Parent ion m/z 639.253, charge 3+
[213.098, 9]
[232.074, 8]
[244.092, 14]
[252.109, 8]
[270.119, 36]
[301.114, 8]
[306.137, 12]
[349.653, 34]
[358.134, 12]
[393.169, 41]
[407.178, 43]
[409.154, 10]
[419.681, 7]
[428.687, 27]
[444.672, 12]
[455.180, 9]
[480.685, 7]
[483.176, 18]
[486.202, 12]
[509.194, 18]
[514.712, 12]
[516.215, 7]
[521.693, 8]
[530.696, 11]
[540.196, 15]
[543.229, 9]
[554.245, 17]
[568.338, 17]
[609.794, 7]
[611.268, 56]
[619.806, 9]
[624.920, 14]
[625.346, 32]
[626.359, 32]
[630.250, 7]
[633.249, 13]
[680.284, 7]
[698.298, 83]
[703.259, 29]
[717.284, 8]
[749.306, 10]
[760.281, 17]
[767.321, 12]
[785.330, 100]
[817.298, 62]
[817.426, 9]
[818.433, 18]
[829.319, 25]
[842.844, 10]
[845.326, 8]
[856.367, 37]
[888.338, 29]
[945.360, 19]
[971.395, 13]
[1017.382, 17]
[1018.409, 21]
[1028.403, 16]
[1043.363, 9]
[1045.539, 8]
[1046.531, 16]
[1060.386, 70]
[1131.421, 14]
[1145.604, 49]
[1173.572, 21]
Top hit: (+43.01)-GMGGHGYGGAGDASSGFHGGH (very high)
PTMs: carbamylation on the N-terminus | Cleavages seen: 16 of 20 | Protein: Heterogeneous nuclear ribonucleoprotein H3 (HNRNPH3, P31942) | Residues: 175-195 | Organism: Homo sapiens
Matched peaks:
y2: 213.098
y3: 270.119
y4: 407.178
y5: 554.245
y6: 611.268
y6++: 306.137
y7: 698.298
y7++: 349.653
y8: 785.330
y8++: 393.169
y9: 856.367
y9++: 428.687
y10: 971.395
y10++: 486.202
y11++: 514.712
y19++: 842.844
b2: 232.074
b5: 483.176
b6: 540.196
b7: 703.259
b8: 760.281
b9: 817.298
b9++: 409.154
b10: 888.338
b10++: 444.672
b11: 945.360
b12: 1060.386
b12++: 530.696
b13: 1131.421
y3-H2O: 252.109
y7-H2O: 680.284
y8-H2O: 767.321
y9-H2O++: 419.681
b12-H2O++: 521.693
a5: 455.180
parent-H2O+++: 633.249
internal-AGD: 244.092
internal-GAGD: 301.114

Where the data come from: Species of origin: Homo sapiens. Conditions of this sample: strain: BT-474; material: cultured breast cancer cells; extract: full proteome, hydrophilic strong anion exchange fractionation; fraction: 15. Fragmentation technique: HCD.